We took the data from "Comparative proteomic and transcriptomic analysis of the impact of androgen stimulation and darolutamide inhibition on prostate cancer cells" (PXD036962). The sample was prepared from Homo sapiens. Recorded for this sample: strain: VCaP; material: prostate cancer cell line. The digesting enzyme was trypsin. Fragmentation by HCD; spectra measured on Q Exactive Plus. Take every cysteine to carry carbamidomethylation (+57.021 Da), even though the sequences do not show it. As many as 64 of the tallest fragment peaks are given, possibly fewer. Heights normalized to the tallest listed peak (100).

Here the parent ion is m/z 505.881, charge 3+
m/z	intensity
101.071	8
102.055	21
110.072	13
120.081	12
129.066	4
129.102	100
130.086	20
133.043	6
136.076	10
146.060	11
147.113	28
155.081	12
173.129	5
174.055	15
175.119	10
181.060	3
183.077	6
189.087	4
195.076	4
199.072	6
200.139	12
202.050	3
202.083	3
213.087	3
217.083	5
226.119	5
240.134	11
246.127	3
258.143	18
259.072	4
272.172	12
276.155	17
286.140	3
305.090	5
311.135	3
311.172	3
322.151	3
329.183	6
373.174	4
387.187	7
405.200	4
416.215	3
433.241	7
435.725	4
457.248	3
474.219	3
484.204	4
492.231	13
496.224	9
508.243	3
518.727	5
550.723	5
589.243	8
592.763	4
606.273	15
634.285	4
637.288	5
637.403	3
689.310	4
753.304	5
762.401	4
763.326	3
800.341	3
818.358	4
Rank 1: AKESW[Dioxidation]EM[Oxidation]NSEEK - 90%
Molecular formula: C61H94N16O27S
Matched intensity: 54%
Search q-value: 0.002
Source protein: Peptidyl-prolyl cis-trans isomerase FKBP4 (FKBP4, Q02790)
Position in protein: 255-266
Protein's organism: Homo sapiens
Neutral mass: 1514.621 Da
Order taken from the database: A1-K2
Peaks accounted for: 129.102 [y1-H2O], 147.113 [y1], 102.055 [immonium E], 130.086 [y1-NH3], 258.143 [y2-H2O], 276.155 [y2], 606.273 [y5], 492.231 [y4], 200.139 [b2], 589.243 [y5-NH3], 387.187 [y3-H2O], 329.183 [b3], 753.304 [y6], 689.310 [y6-CH4SO], 818.358 [y7-CH4SO], 405.200 [y3], 634.285 [b5], 416.215 [b4], 763.326 [b6], 311.172 [b3-H2O], 474.219 [y4-H2O]